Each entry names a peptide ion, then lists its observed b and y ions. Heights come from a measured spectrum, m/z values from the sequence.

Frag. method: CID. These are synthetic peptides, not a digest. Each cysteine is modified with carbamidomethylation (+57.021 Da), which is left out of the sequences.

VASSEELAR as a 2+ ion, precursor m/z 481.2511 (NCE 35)
171.113 230 b2
175.119 90 y1
246.156 90 y2
258.145 70 b3
309.166 10 y5^2
345.177 20 b4
359.240 90 y3
396.198 170 y7^2
431.717 30 y8^2
474.219 90 b5
488.283 170 y4
603.262 30 b6
617.325 150 y5
704.357 160 y6
716.346 50 b7
787.383 50 b8
791.389 999 y7
862.427 100 y8

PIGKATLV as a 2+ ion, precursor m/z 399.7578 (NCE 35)
118.086 40 y1
211.144 230 b2
231.170 200 y2
268.166 40 b3
284.676 10 b6^2
332.218 260 y3
341.218 350 b7^2
351.231 10 y7^2
467.298 40 b5
531.350 10 y5
568.345 40 b6
588.372 999 y6
681.429 190 b7
701.456 140 y7

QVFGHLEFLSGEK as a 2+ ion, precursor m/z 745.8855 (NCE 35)
420.209 285 y4
530.277 143 y9^2
533.293 143 y5
558.788 285 y10^2
569.283 143 b5
632.322 999 y11^2
680.361 428 y6
681.856 285 y12^2
682.367 285 b6
809.404 428 y7
811.410 143 b7
922.488 571 y8
1059.547 285 y9
1116.568 428 y10
1263.637 571 y11
1344.658 143 b12

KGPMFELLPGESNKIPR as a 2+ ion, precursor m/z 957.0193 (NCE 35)
385.256 10 y3
561.285 30 b5
627.394 20 y5
690.328 40 b6
714.426 90 y6
803.412 70 b7
821.437 20 b15^2
843.468 20 y7
864.461 80 y15^2
892.972 180 y16^2
900.490 40 y8
916.496 310 b8
997.543 999 y9
1013.549 10 b9
1110.627 230 y10
1199.613 40 b11
1223.711 150 y11
1352.753 90 y12
1499.822 50 y13
1528.783 10 b14
1641.867 20 b15

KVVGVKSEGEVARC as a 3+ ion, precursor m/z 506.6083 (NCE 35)
228.171 30 b2
317.652 10 y5^2
327.239 40 b3
335.150 20 y2
384.261 10 b4
406.187 80 y3
414.253 20 b8^2
483.329 60 b5
518.248 50 y9^2
556.819 30 b11^2
567.782 30 y10^2
596.293 220 y11^2
611.424 30 b6
634.298 20 y5
645.827 999 y12^2
670.388 30 b13^2
691.319 110 y6
695.361 799 y13^2
820.362 30 y7
907.394 60 y8

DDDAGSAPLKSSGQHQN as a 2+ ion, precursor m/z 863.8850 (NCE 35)
346.088 30 b3
398.178 100 y3
417.125 10 b4
474.147 20 b5
485.727 20 b10^2
499.754 10 y9^2
526.237 20 y4
548.281 50 y10^2
561.179 40 b6
583.258 70 y5
627.315 60 y12^2
632.216 100 b7
655.826 110 y13^2
670.290 70 y6
691.345 430 y14^2
733.829 230 b15^2
748.858 370 y15^2
757.322 230 y7
797.858 999 b16^2
806.372 240 y16^2
842.353 40 b9
885.417 120 y8
970.448 10 b10
998.501 30 y9
1057.480 50 b11
1095.554 759 y10
1144.512 40 b12
1166.591 110 y11
1201.533 20 b13
1253.623 30 y12
1310.645 40 y13
1329.592 100 b14
1466.651 110 b15

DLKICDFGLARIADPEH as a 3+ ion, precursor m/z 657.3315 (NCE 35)
249.103 10 y4^2
357.213 20 b3
382.172 320 y3
470.297 70 b4
497.199 20 y4
613.320 140 y11^2
630.328 40 b5
645.337 30 b11^2
670.833 30 y12^2
681.320 70 y6
701.879 20 b12^2
737.398 160 b13^2
745.355 100 b6
750.849 230 y13^2
794.911 999 b14^2
807.391 370 y14^2
871.438 60 y15^2
908.458 320 y8

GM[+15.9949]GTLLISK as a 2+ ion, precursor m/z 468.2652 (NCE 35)
147.113 34 y1
205.064 213 b2
234.145 404 y2
262.086 45 b3
347.229 258 y3
363.133 56 b4
439.754 123 y8^2
460.313 786 y4
476.217 22 b5
573.397 157 y5
589.301 112 b6
674.445 112 y6
702.385 225 b7
731.466 999 y7
789.417 45 b8